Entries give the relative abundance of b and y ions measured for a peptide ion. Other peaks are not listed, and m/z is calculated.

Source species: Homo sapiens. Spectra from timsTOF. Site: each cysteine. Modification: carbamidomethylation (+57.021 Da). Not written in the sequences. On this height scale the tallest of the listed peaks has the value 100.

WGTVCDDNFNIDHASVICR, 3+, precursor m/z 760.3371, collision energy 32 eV
244.108 16 b_2
335.150 18 y_2
345.156 62 b_3
421.719 24 y_7++
444.224 38 b_4
448.234 10 y_3
479.232 21 y_8++
535.774 16 y_9++
547.302 12 y_4
592.796 16 y_10++
604.255 55 b_5
634.334 30 y_5
666.330 11 y_11++
705.371 44 y_6
719.282 8 b_6
723.351 29 y_12++
780.865 25 y_13++
787.820 17 b_13++
823.339 16 b_14++
834.309 11 b_7
838.378 49 y_14++
842.430 20 y_7
918.394 100 y_15++
948.352 7 b_8
957.457 22 y_8
967.928 54 y_16++
972.931 10 b_17++
1018.452 40 y_17++
1046.962 49 y_18++
1052.946 22 b_18++
1070.541 6 y_9
1184.584 10 y_10
1209.463 5 b_10
1437.574 8 b_12

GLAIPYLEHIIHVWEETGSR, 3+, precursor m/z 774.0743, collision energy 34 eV
242.150 58 b_3
355.234 44 b_4
420.220 30 y_4
452.287 26 b_5
615.350 42 b_6
679.385 50 b_12++
728.434 33 b_7
732.373 46 y_12++
796.894 46 y_13++
853.436 76 y_14++
864.385 33 y_7
934.968 36 y_15++
963.453 43 y_8
983.495 100 y_16++
994.536 38 b_9
1001.525 32 b_17++
1040.036 38 y_17++
1075.555 39 y_18++
1100.512 15 y_9
1213.596 34 y_10
1592.782 25 y_13

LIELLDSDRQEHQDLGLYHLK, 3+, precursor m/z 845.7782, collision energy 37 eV
227.175 37 b_2
260.197 75 y_2
356.218 52 b_3
469.302 92 b_4
560.319 32 y_4
612.330 100 y_10++
676.852 46 y_11++
697.413 23 b_6
725.370 43 b_12++
730.425 30 y_6
740.881 92 y_12++
789.400 76 b_13++
843.509 38 y_7
876.445 63 y_14++
899.472 32 b_8
903.455 73 b_15++
958.536 21 y_8
977.474 61 y_16++
1034.016 58 y_17++
1055.573 63 b_9
1070.039 77 b_18++
1086.594 36 y_9
1138.569 94 b_19++
1155.080 42 y_19++
1183.632 21 b_10
1211.622 34 y_20++
1312.674 68 b_11

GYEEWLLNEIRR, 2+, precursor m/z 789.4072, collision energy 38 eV
350.135 98 b_3
444.304 43 y_3
479.177 100 b_4
665.257 31 b_5
687.390 70 y_5
778.341 22 b_6
800.474 26 y_6
913.558 93 y_7
1099.637 53 y_8
1403.695 27 b_11

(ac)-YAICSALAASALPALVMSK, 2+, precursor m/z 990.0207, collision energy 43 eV
277.118 74 b_2
365.185 67 y_3
390.202 86 b_3
464.254 49 y_4
550.233 100 b_4
577.338 83 y_5
637.265 62 b_5
708.302 43 b_6
745.428 67 y_7
821.386 80 b_7
858.512 38 y_8
892.423 61 b_8
929.549 74 y_9
963.460 62 b_9
1016.581 84 y_10
1050.492 29 b_10
1087.618 36 y_11
1121.530 45 b_11
1158.655 43 y_12
1271.739 41 y_13
1429.808 33 y_15

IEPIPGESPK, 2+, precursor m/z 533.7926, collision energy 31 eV
243.134 14 b_2
244.166 6 y_2
331.198 13 y_3
453.271 10 b_4
460.240 12 y_4
517.262 7 y_5
614.314 100 y_6
727.398 7 y_7
736.388 12 b_7
824.451 42 y_8
920.472 15 b_9
953.494 10 y_9

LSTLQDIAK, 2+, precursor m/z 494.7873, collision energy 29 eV
201.123 10 b_2
302.171 11 b_3
331.234 14 y_3
446.261 18 y_4
543.314 6 b_5
574.320 9 y_5
658.341 14 b_6
687.404 35 y_6
771.425 12 b_7
788.451 49 y_7
842.462 8 b_8
875.483 100 y_8

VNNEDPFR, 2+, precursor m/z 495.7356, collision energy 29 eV
214.119 32 b_2
322.187 11 y_2
328.162 33 b_3
419.240 100 y_3
457.204 16 b_4
534.267 51 y_4
663.310 38 y_5
777.353 74 y_6
891.396 38 y_7

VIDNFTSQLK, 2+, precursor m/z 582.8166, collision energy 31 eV
213.160 50 b_2
388.255 33 y_3
475.287 68 y_4
576.335 100 y_5
589.298 31 b_5
723.404 42 y_6
777.378 48 b_7
837.446 53 y_7
952.473 37 y_8
1018.520 30 b_9
1065.557 54 y_9

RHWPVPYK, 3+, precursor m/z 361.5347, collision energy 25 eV
407.229 73 y_3
480.247 100 b_3
506.297 100 y_4
603.350 60 y_5
773.421 66 b_6

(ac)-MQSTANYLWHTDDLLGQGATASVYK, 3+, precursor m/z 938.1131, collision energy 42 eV
302.117 56 b_2
310.176 34 y_2
389.149 45 b_3
409.245 32 y_3
462.743 61 y_9++
490.197 33 b_4
496.277 63 y_4
547.796 63 y_11++
561.234 35 b_5
567.314 37 y_5
604.338 32 y_12++
637.785 59 b_10++
668.361 31 y_6
675.277 29 b_6
739.398 29 y_7
796.420 24 y_8
803.336 33 b_13++
838.340 23 b_7
838.418 52 y_16++
859.878 47 b_14++
916.420 22 b_15++
924.479 25 y_9
931.458 66 y_17++
951.424 48 b_8
981.500 59 y_10
988.000 38 y_18++
1008.960 18 b_17++
1037.470 49 b_18++
1069.531 53 y_19++
1094.584 40 y_11
1126.553 33 y_20++
1137.503 19 b_9
1162.071 33 y_21++
1207.668 13 y_12
1212.595 23 y_22++
1256.111 100 y_23++
1274.562 50 b_10
1322.695 19 y_13
1333.613 36 b_24++
1437.722 24 y_14
1490.637 26 b_12